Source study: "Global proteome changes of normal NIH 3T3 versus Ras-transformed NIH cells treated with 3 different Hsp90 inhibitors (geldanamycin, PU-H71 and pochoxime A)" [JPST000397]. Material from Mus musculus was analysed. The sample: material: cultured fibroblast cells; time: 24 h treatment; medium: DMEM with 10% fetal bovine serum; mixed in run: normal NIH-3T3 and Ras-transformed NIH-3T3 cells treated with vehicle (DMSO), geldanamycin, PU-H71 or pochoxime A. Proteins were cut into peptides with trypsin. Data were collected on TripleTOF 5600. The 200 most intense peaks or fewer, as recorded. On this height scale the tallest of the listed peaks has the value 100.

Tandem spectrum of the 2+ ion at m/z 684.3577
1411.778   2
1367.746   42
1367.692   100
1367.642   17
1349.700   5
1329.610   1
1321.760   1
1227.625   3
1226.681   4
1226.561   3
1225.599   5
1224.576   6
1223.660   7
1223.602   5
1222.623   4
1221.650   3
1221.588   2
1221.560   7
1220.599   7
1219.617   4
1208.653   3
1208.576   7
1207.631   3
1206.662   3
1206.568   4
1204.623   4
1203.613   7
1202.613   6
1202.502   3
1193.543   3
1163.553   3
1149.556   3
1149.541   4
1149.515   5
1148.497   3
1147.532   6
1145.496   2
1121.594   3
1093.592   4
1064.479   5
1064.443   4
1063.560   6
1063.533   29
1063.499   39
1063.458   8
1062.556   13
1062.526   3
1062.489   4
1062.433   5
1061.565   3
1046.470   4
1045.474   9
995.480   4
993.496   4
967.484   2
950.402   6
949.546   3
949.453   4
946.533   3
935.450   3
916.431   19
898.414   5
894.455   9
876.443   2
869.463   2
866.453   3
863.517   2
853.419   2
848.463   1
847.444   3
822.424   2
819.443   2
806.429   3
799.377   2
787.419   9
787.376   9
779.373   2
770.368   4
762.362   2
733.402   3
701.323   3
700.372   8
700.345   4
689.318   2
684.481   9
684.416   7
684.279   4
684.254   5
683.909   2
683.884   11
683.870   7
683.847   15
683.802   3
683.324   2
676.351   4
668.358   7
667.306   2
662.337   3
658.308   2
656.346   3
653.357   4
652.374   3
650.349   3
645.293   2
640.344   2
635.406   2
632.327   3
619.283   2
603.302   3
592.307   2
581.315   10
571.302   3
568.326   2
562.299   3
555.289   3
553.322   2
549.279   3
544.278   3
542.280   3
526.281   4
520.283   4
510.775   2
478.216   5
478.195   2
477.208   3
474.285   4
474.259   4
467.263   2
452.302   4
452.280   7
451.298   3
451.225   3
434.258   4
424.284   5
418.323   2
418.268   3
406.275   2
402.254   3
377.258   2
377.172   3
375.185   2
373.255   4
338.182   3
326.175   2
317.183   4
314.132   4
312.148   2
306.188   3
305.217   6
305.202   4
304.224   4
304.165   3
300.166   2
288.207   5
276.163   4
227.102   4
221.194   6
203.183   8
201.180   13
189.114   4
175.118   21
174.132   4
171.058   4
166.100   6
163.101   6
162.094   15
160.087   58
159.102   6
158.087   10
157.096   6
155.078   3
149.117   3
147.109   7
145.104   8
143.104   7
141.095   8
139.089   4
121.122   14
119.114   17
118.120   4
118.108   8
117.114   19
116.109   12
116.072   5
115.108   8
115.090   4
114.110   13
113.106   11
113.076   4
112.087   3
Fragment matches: y1 175.12 | y2 304.17 | y4 474.26 | y5 603.30 | y6 700.37 | y7 787.38 | y8 916.43 | b1 452.28 | b2 581.32 | b3 668.36 | b5 894.46 | b6 993.50 | y7-NH3 770.37 | y8-H2O 898.41 | b3-H2O 650.35 | b5-H2O 876.44 | a1 424.28 | a2 553.32 | a5 866.45 | immonium R-NH3 112.09 | reporter ion 113.11 | reporter ion 114.11 | reporter ion 115.11 | reporter ion 116.11 | reporter ion 117.11 | reporter ion 118.11 | reporter ion 118.12 | reporter ion 119.11 | reporter ion 121.12
Sequences that fit:
  (+304.21)-FESPEVAER, highly likely
Modifications: an iTRAQ 8-plex tag on the N-terminus | Elemental formula: C53[13C]7H94N15[15N]O20 | Calculated monoisotopic mass: 1366.7035 Da | Mass error: -2.0 ppm | Matched intensity: 20% | Backbone bonds with an ion: 8 of 8 | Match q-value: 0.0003 | Source protein: Heterogeneous nuclear ribonucleoprotein M (Hnrnpm, Q9D0E1) | Organism: Mus musculus | Observed mass: 1366.701 Da | Order not shown by the fragments: none